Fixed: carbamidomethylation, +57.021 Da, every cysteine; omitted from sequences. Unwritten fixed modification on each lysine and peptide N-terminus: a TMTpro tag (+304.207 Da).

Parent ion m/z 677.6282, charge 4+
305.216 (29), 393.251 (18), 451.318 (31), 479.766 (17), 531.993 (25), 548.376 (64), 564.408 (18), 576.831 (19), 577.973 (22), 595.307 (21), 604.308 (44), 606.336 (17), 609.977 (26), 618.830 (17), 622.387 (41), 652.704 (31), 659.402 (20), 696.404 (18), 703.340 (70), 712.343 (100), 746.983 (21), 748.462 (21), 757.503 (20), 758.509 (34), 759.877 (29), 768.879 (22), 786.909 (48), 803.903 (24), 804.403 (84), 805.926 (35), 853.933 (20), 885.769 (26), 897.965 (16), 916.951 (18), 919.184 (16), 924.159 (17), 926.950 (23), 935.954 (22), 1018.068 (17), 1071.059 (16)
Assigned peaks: 451.318: y1 +K | 548.376: y2 +P | 758.509: y4 +PI | 604.308: b8++ | 712.343: b10++ +ES | 768.879: b11++ +I | 804.403: b12++ +A | 853.933: b13++ +V | 595.307: b8-H2O++ | 703.340: b10-H2O++ | 759.877: b11-H2O++ | 305.216: tag ion
Peptide: RGTDECAIESIAVAATPIPK
ID confidence: 90%
Mass error: -1.3 ppm
Share of listed intensity explained: 47%
Bond coverage: 8 of 19
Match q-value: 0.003
Source protein: Dipeptidyl peptidase 1 (CTSC, P53634)
Position in protein: 443-462
Residues the ladder does not order: R1-I8, E9-S10, A14-T16, P17-I18

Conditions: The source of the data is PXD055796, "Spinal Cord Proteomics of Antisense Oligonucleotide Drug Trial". Sample source (organism): Homo sapiens. Experimental condition: run type: fraction series; material: spinal cord tissue; extract: high-pH reversed-phase peptide fraction; fraction: 86. Enzymatic digestion was performed using trypsin. Instrument: Orbitrap Astral, HCD.